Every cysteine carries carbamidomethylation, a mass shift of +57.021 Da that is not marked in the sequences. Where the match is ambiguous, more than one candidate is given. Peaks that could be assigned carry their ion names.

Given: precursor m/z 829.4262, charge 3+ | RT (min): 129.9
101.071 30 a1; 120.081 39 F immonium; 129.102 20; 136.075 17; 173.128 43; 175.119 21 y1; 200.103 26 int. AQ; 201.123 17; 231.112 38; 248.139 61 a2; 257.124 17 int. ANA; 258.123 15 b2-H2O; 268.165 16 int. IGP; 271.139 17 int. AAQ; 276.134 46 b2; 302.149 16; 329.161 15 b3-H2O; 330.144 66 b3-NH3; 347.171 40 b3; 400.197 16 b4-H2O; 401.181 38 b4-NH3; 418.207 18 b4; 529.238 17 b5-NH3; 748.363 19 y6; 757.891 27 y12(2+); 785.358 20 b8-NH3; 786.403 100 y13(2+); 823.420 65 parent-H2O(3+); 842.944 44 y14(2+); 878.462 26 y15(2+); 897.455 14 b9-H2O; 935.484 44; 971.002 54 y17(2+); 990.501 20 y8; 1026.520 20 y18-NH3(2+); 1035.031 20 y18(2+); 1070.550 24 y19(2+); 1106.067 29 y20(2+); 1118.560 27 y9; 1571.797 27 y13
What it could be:
1) QFAAQANAIGPWIQNKMEEIAR (prob. 99%)
Modified residues: none; Formula: C110H172N32O32S; Calculated monoisotopic mass: 2485.2536 Da; Explained intensity: 84%; Bonds covered: 12 of 21; Protein: Alpha-actinin-2 (ACTN2, P35609); Location: 641-662; Measured neutral mass: 2485.257 Da

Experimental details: Biological source: Homo sapiens. The sample was digested using trypsin. Fragmentation was done with HCD.